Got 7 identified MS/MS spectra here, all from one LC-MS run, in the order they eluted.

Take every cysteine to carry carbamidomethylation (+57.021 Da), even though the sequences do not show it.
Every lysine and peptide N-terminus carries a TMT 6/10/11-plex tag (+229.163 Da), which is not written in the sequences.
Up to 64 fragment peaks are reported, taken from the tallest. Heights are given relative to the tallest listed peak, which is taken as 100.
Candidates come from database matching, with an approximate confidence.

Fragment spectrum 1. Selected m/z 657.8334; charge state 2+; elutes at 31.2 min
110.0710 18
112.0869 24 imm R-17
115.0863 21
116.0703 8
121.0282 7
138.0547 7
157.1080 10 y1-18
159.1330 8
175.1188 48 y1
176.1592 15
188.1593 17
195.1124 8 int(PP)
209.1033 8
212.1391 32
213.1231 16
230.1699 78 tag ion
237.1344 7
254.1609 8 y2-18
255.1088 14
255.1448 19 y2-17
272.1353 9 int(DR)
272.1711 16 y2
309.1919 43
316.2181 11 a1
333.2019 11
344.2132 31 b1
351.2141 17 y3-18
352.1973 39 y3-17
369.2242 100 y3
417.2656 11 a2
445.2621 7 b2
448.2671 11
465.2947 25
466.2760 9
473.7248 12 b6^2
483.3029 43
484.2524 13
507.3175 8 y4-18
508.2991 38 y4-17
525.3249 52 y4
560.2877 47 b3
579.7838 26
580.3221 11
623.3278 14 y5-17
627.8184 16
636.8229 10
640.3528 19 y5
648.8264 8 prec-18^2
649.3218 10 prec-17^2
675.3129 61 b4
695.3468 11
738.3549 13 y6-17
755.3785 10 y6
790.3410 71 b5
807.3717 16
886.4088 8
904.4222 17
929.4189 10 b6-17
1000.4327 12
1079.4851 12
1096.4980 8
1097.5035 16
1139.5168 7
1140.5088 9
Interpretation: NTDDDRPPR - confident
Molecular formula: C50[13C]4H88N17[15N]O20 | Taxon: Homo sapiens

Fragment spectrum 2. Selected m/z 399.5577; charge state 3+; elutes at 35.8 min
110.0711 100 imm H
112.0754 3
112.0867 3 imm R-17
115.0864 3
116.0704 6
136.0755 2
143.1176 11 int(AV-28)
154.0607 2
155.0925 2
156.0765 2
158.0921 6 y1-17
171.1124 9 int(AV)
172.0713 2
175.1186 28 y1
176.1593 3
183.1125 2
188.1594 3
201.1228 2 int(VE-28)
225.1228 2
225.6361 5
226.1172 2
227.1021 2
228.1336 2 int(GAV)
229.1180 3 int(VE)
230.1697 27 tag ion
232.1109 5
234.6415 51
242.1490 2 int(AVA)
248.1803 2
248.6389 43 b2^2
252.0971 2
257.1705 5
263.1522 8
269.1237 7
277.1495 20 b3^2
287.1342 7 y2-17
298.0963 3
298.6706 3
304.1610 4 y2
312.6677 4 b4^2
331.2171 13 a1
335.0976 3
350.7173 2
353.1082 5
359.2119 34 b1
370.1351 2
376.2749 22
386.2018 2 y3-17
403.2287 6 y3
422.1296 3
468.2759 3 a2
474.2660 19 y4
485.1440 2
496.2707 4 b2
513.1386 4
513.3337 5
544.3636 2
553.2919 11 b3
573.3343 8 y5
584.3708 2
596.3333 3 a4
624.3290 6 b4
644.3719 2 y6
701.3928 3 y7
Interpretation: EHGAVAVER - confident
Molecular formula: C48[13C]4H86N15[15N]O16 | Taxon: Homo sapiens

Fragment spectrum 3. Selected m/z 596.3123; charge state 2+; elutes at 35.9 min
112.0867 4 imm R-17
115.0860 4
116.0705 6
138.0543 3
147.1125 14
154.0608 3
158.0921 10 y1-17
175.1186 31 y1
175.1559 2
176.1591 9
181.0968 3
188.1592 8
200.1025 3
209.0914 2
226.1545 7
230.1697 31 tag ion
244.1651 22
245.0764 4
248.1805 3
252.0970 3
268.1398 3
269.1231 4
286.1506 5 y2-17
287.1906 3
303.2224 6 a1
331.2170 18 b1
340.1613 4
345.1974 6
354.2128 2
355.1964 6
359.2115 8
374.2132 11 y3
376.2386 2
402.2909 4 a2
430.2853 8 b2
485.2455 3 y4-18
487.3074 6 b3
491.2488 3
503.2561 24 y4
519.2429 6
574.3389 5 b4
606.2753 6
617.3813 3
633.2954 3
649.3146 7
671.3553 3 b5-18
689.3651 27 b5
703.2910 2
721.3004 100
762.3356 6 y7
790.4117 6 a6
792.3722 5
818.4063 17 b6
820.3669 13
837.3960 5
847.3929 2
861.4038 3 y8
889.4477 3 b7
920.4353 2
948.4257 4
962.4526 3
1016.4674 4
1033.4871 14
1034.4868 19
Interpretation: TVGSDEAQR - confident
Molecular formula: C45[13C]4H83N14[15N]O19 | Taxon: Homo sapiens

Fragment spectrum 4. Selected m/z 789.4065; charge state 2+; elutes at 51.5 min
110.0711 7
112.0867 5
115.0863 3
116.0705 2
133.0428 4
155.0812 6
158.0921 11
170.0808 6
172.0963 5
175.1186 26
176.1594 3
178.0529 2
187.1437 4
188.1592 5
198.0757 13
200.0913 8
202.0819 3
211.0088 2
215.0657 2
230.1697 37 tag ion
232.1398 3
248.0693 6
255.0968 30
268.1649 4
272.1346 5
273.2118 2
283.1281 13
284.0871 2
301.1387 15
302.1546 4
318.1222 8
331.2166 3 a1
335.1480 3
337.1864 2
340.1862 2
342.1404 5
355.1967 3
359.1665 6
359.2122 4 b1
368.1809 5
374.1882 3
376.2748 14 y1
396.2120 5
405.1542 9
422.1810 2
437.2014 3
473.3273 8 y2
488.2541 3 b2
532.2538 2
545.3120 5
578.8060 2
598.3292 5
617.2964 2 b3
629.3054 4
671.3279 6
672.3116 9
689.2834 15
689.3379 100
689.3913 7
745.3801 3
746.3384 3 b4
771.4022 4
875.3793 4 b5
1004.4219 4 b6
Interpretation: EEEEEETPK - probable
Molecular formula: C61[13C]8H110N12[15N]2O27 | Taxon: Homo sapiens

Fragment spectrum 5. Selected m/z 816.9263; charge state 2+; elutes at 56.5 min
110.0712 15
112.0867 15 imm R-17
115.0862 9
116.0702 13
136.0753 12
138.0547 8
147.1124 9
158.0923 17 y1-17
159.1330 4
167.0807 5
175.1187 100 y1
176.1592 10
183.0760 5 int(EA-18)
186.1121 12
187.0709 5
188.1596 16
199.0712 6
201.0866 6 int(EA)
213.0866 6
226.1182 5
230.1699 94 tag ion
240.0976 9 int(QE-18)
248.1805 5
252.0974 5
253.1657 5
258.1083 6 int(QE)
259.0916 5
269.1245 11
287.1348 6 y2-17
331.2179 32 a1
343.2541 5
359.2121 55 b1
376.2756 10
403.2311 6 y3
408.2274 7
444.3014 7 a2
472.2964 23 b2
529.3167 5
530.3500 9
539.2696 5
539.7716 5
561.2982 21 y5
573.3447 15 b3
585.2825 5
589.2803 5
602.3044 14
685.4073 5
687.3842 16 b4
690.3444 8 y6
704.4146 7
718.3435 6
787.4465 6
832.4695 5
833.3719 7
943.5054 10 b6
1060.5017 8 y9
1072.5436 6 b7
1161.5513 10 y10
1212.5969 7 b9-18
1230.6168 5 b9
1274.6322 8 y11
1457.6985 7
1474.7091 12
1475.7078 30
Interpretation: ELTNQQEASVER - confident
Molecular formula: C64[13C]4H114N19[15N]O26 | Taxon: Homo sapiens

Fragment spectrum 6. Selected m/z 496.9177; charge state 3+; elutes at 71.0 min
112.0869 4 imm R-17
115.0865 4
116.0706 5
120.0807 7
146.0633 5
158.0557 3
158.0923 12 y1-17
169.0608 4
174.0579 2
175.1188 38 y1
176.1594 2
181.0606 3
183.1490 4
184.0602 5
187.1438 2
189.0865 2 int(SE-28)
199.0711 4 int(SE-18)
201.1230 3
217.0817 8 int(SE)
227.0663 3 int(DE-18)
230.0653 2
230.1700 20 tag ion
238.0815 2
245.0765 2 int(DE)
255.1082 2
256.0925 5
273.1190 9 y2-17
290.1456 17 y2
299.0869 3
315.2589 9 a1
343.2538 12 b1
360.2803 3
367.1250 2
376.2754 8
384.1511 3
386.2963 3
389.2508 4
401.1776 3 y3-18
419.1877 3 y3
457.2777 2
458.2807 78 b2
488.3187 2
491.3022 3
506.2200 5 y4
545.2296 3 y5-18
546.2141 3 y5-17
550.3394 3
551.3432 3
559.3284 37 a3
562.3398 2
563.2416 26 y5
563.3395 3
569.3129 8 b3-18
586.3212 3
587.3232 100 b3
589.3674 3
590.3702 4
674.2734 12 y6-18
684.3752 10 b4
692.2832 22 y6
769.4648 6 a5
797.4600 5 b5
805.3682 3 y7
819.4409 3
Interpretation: IDEPLEGSEDR - confident
Molecular formula: C59[13C]4H102N15[15N]O25 | Taxon: Homo sapiens

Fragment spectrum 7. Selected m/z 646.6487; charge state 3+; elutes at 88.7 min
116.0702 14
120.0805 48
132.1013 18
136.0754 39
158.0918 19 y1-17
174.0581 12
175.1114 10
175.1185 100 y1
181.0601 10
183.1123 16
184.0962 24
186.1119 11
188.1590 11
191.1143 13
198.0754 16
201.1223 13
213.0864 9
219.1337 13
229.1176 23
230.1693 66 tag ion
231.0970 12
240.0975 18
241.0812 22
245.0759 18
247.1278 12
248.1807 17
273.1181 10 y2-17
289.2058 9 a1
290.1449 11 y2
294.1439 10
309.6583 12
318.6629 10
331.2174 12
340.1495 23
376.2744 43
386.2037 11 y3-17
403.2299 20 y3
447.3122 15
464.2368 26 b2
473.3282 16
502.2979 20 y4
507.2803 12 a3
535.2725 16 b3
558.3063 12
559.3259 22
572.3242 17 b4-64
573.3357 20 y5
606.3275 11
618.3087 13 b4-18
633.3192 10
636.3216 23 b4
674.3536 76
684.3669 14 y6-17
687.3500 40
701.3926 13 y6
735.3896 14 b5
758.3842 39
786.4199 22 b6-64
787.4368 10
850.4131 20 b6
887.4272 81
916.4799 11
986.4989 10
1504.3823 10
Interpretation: SM(ox)ATVDEEEQAVLDR - confident
Molecular formula: C76[13C]4H133N20[15N]O32S | Taxon: Homo sapiens

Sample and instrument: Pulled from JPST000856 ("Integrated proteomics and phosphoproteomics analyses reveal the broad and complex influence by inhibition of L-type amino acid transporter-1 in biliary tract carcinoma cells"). Species: Homo sapiens. The sample: strain: KKU-100; material: biliary tract cancer cells; extract: whole proteome. The proteins had been digested by trypsin. MS used: Q Exactive.